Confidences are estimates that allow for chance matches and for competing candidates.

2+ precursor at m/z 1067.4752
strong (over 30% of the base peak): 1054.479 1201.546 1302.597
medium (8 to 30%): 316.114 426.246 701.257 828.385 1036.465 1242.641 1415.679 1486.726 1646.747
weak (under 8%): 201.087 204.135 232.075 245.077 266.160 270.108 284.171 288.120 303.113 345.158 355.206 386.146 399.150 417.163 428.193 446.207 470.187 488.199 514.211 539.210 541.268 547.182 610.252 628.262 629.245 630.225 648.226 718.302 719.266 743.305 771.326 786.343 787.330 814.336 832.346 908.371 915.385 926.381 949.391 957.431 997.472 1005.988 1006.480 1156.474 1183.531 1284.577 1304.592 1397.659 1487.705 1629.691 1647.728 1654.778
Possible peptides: {"TADEAC[+57.0215]ALTFPEGTEDAAHK": "high"}
Modified residues: carbamidomethylation on C6 | Calculated mass: 2132.9321 Da | Intensity explained: 83% | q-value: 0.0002 | Protein match: Elongation factor Tu (BJF96_g1463, A0A2J8D5X0) | Taxon: Verticillium dahliae | Precursor neutral mass: 2132.936 Da | Stretches of unproven order: T1-D3, G13-E15, H19-K20
Fragment assignments:
* 201.087 = int EA
* 232.075 = int AC[+57.0215]
* 245.077 = int DE
* 266.160 = y2-H2O
* 270.108 = b3-H2O
* 284.171 = y2
* 288.120 = b3
* 303.113 = int AC[+57.0215]A
* 316.114 = int ADE
* 345.158 = int C[+57.0215]AL
* 355.206 = y3
* 399.150 = b4-H2O
* 417.163 = b4
* 426.246 = y4
* 446.207 = int C[+57.0215]ALT
* 470.187 = b5-H2O
* 488.199 = b5
* 514.211 = int PEGTE
* 541.268 = y5
* 629.245 = int PEGTED
* 630.225 = b6-H2O
* 648.226 = b6
* 701.257 = b7-H2O
* 719.266 = b7
* 814.336 = b8-H2O
* 828.385 = y8
* 832.346 = b8
* 915.385 = b9-H2O
* 957.431 = y9
* 1036.465 = y10-H2O
* 1054.479 = y10
* 1183.531 = y11-H2O
* 1201.546 = y11
* 1284.577 = y12-H2O
* 1302.597 = y12
* 1397.659 = y13-H2O
* 1415.679 = y13
* 1486.726 = y14
* 1646.747 = y15

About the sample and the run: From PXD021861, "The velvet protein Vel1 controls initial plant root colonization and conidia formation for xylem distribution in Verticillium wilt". The sample was prepared from Verticillium dahliae JR2. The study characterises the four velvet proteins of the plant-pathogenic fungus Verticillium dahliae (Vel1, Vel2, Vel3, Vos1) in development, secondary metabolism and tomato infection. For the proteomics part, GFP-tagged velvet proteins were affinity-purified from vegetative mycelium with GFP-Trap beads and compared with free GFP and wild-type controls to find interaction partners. Experimental condition: strain: JR2; material: mycelium; medium: potato dextrose medium; time: 72 h growth; extract: GFP-Trap affinity pull-down. The peptides come from proteins digested with trypsin. The instrument used was Q Exactive HF. Note that fragments of known charge are reported as if singly charged.